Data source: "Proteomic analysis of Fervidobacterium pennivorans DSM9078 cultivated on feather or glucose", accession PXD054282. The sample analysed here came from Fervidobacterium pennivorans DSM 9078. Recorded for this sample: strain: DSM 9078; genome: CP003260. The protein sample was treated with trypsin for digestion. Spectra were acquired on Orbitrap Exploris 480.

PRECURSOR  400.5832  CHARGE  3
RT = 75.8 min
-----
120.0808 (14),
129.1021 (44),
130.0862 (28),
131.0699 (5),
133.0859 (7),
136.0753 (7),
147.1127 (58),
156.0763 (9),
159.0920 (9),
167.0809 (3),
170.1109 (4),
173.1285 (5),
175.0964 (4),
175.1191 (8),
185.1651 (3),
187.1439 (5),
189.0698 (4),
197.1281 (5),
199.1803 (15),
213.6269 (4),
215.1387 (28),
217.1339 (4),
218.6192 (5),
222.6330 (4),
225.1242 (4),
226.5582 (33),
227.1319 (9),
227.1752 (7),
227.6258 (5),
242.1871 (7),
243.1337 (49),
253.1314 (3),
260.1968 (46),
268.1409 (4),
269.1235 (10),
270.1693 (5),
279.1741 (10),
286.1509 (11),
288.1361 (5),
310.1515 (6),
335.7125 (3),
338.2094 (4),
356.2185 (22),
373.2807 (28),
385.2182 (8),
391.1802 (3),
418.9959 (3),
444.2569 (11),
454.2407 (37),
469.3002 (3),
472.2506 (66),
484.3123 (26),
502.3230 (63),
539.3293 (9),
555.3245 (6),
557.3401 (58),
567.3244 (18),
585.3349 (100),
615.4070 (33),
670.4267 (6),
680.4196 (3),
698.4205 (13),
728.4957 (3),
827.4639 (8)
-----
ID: ERVSLLELLK, probability 99%
Formula: C54H98N14O16 | Calculated monoisotopic mass: 1198.7285 Da | Matched intensity: 80% | Protein match: S-layer protein (Ferpe_0956, H9UC23) | Taxon: Fervidobacterium pennivorans | Neutral mass: 1198.728 Da | Order not shown by the fragments: E1-R2
Explained peaks: 129.1021 is y1-H2O, 130.0862 is y1-NH3, 147.1127 is y1, 187.1439 is y3 2+, 199.1803 is internal-LL-CO, 215.1387 is internal-LE-CO, 225.1242 is internal-LE-H2O, 227.1752 is internal-LL, 227.6258 is b4-H2O 2+, 242.1871 is y2-H2O, 243.1337 is internal-LE, 260.1968 is y2, 268.1409 is b2-H2O, 269.1235 is b2-NH3, 286.1509 is b2, 338.2094 is internal-LLE-H2O, 356.2185 is internal-LLE, 373.2807 is y3, 385.2182 is b3, 444.2569 is a4, 454.2407 is b4-H2O, 469.3002 is internal-LLEL, 472.2506 is b4, 484.3123 is y4-H2O, 502.3230 is y4, 557.3401 is a5, 567.3244 is b5-H2O, 585.3349 is b5, 615.4070 is y5, 670.4267 is a6, 698.4205 is b6, 728.4957 is y6, 827.4639 is b7